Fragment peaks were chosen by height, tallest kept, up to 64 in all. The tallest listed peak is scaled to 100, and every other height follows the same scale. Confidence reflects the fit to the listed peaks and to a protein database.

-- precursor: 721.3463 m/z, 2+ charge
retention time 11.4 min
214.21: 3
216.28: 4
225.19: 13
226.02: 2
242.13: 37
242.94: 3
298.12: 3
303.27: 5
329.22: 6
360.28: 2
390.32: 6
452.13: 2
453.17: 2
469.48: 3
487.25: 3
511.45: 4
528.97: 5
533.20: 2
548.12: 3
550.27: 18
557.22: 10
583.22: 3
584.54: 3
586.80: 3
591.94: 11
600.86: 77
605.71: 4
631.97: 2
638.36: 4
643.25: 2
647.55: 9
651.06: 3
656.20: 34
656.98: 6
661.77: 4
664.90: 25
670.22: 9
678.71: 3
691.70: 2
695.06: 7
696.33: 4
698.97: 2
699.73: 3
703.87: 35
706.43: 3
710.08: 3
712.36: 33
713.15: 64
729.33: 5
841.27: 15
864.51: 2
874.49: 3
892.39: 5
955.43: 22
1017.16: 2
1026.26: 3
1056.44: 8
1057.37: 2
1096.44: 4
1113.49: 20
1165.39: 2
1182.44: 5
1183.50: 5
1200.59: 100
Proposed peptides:
1. LQSGTNKYC[+57.0215]SQR, probability 0.99
Mods: carbamidomethylation on C9
Theoretical neutral mass: 1440.6780 Da
Share of listed intensity explained: 74%
Backbone bonds with an ion: 10 of 11
Taxon: Caenorhabditis elegans
Observed mass: 1440.678 Da
Residues whose order the peaks leave open: Q11-R12
Fragment ions: 1200.59 y10 | 600.86 y10++ | 713.15 y5 | 242.13 b2 | 712.36 parent-H2O++ | 664.90 y11++ | 955.43 y7 | 1113.49 y9 | 550.27 y4 | 841.27 y6 | 225.19 b2-NH3 | 591.94 y10-H2O++ | 557.22 y9++ | 1056.44 y8 | 329.22 b3 | 390.32 y3 | 1183.50 y10-NH3 | 729.33 b7 | 892.39 b8 | 303.27 y2 | 1182.44 y10-H2O | 696.33 y5-NH3 | 1096.44 y9-NH3 | 214.21 a2 | 487.25 b5 | 583.22 b6-H2O | 874.49 b8-H2O | 1057.37 y8 13C | 533.20 y4-NH3 | 864.51 a8

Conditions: The sample was sourced from Caenorhabditis elegans. The peptides come from proteins digested with trypsin. Spectra were acquired by HCD fragmentation; the instrument was Orbitrap Fusion Lumos. The fragment scans are low resolution (about ±0.5 m/z).